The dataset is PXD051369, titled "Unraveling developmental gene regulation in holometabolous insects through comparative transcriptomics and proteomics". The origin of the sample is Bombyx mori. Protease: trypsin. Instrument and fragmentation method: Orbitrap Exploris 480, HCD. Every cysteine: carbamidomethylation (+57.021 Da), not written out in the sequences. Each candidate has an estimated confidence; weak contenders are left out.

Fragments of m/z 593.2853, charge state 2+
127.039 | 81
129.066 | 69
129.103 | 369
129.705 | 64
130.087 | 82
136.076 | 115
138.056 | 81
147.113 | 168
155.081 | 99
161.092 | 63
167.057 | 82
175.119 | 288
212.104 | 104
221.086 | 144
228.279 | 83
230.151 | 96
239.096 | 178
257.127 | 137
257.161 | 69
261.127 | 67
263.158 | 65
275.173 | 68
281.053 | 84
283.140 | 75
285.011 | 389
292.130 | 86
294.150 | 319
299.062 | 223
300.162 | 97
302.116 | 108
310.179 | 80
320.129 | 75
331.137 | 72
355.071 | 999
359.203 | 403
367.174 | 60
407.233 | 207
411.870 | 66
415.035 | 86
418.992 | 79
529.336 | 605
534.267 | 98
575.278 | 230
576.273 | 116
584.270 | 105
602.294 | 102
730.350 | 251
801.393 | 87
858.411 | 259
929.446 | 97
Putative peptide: AGAGAGAGAGADPSR (prob. 99%)
Formula: C46H76N18O19
Theoretical neutral mass: 1184.5534 Da
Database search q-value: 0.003
Observed mass: 1184.556 Da
Residues the ladder does not order: A1-G2, A3-G4, G8-A9, G10-D12, P13-S14
Interpreted peaks:
127.039 | 81 = ?
129.066 | 69 = b2
129.103 | 369 = ?
129.705 | 64 = ?
130.087 | 82 = ?
136.076 | 115 = ?
138.056 | 81 = ?
147.113 | 168 = ?
155.081 | 99 = ?
161.092 | 63 = ?
167.057 | 82 = ?
175.119 | 288 = y1
212.104 | 104 = ?
221.086 | 144 = ?
228.279 | 83 = ?
230.151 | 96 = ?
239.096 | 178 = ?
257.127 | 137 = b4
257.161 | 69 = ?
261.127 | 67 = ?
263.158 | 65 = ?
275.173 | 68 = ?
281.053 | 84 = ?
283.140 | 75 = ?
285.011 | 389 = ?
292.130 | 86 = ?
294.150 | 319 = ?
299.062 | 223 = ?
300.162 | 97 = ?
302.116 | 108 = ?
310.179 | 80 = ?
320.129 | 75 = ?
331.137 | 72 = ?
355.071 | 999 = ?
359.203 | 403 = y3
367.174 | 60 = b6-H2O
407.233 | 207 = ?
411.870 | 66 = ?
415.035 | 86 = ?
418.992 | 79 = ?
529.336 | 605 = ?
534.267 | 98 = ?
575.278 | 230 = ?
576.273 | 116 = ?
584.270 | 105 = b9
602.294 | 102 = y6
730.350 | 251 = y8
801.393 | 87 = y9
858.411 | 259 = y10
929.446 | 97 = y11